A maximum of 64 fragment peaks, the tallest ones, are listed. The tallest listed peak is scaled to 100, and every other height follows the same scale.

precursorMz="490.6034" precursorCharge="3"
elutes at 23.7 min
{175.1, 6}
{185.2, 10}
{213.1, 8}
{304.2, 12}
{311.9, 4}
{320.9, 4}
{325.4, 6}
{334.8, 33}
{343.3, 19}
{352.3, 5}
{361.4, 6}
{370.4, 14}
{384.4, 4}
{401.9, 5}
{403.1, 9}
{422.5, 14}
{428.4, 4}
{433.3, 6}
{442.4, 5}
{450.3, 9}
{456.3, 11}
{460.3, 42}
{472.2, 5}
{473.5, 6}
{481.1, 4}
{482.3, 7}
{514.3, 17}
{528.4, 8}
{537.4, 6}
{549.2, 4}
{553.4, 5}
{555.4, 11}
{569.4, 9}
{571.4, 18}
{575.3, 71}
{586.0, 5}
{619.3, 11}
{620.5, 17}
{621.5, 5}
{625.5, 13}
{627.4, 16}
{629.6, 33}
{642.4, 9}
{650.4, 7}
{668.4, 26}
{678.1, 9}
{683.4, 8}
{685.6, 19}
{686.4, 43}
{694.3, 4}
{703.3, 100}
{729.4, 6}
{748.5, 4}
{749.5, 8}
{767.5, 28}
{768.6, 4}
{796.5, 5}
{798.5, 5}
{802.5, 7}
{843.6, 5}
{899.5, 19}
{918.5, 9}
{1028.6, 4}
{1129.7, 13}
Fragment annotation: 703.3 is y(6)+; 575.3 is y(5)+; 460.3 is y(4)+; 334.8 is b(6)++; 629.6 is y(11)++; 767.5 is b(7)+; 668.4 is b(6)+; 899.5 is y(8)+; 343.3 is y(6)-H2O++; 571.4 is b(5)+; 620.5 is y(11)-H2O++; 1129.7 is y(10)+; 304.2 is y(2)+; 185.2 is a(2)+; 450.3 is y(8)++; 749.5 is b(7)-H2O+; 213.1 is b(2)+; 802.5 is y(7)+; 650.4 is b(6)-H2O+; 175.1 is y(1)+; 401.9 is y(7)++; 553.4 is b(5)-H2O+; 352.3 is y(6)++; 768.6 is b(7)+ 13C; 384.4 is b(7)++; 1028.6 is y(9)+
Ranking:
- VLKTEPVQDGVER (confidence 0.99)
Elemental formula: C63H108N18O22
Calculated monoisotopic mass: 1468.7886 Da
Precursor error: -0.1 ppm
Intensity explained: 60%
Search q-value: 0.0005
Neutral mass: 1468.788 Da
Order not fixed by the main ion series: V1-L2, G10-V11

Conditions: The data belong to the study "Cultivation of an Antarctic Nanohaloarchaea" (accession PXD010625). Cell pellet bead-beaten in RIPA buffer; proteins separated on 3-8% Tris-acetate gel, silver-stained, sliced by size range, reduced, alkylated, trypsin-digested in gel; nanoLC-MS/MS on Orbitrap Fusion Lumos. Sample conditions: run type: fraction series; organism: Candidatus Nanohaloarchaeum antarcticus with Halorubrum lacusprofundi (enrichment co-culture); material: cells (whole cell protein extract); extract: SDS-PAGE gel slice, in-gel trypsin digest; fraction: gel slice 175-315 kDa. Proteins were subjected to digestion with trypsin. The instrument used was Orbitrap Fusion Lumos. Low-resolution MS/MS; allow 0.5 m/z on fragment masses.